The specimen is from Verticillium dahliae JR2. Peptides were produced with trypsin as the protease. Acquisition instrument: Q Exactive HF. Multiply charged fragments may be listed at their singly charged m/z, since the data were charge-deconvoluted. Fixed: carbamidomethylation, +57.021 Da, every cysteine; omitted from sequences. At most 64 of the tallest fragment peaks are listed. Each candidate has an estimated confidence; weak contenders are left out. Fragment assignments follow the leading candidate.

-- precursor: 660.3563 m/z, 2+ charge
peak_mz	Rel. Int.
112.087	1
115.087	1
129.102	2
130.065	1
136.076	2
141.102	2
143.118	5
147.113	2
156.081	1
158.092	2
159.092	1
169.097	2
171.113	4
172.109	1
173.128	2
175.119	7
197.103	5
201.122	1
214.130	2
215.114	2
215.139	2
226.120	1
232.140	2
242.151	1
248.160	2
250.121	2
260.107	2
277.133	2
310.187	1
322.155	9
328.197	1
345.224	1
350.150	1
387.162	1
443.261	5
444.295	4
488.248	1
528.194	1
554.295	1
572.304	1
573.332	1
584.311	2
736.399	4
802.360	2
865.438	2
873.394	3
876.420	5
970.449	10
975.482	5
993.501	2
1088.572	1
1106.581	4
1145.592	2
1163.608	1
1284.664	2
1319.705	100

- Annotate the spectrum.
  p = 1319.705, y1 = 175.119, b2-NH3 = 197.103, b7 = 876.420, b8 = 975.482, y4 = 444.295, y9 = 1106.581, y6 = 736.399, y2 = 232.140, b2 = 214.130, y7 = 865.438, b10 = 1145.592, y1-NH3 = 158.092, y2-NH3 = 215.114, y8 = 993.501, imm. Y = 136.076, b5 = 584.311, y3 = 345.224, y3-NH3 = 328.197, y5 = 573.332, b3-NH3 = 310.187, b9 = 1088.572, imm. R-NH3 = 112.087, b8^2 = 488.248

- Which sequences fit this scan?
  #1 GRLQEYEVIGR (confidence 0.99)

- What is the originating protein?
  Large ribosomal subunit protein eL20 domain-containing protein (VDGE_01079, A0A444SA38), residues 43 to 53; the same sequence is also encoded elsewhere (other genes: 1).

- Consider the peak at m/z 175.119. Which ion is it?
  The m/z 175.119 peak is y1, meaning the last residue (R), charge 1+.